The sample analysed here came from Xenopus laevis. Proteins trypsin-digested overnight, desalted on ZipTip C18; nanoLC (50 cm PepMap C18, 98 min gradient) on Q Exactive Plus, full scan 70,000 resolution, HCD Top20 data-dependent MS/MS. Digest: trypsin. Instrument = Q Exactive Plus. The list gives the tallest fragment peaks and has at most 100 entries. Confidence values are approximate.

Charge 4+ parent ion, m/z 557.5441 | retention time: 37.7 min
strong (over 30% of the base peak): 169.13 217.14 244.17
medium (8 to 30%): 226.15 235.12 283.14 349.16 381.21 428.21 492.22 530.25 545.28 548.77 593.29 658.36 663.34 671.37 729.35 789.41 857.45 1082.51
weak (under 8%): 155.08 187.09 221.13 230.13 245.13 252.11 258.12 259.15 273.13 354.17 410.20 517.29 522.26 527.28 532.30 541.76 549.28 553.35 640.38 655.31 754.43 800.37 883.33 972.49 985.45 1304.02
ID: LMPHNPVLPGQASDVPSKDPK (prob. 90%)
Modified residues: none; Calculated monoisotopic mass: 2226.1467 Da; Cleavages seen: 7 of 20; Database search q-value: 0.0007
Explained peaks: {"a(2)": 217.14, "y(2)-H2O": 226.15, "y(2)": 244.17, "b(2)": 245.13, "PGQ internal": 283.14, "PHN internal": 349.16, "PGQA internal": 354.17, "PSKD internal": 428.21, "PHNPV internal": 545.28, "b(5)": 593.29, "PHNPVL internal": 658.36, "y(13)++": 663.34, "y(6)": 671.37, "b(7)": 789.41, "y(9)": 972.49}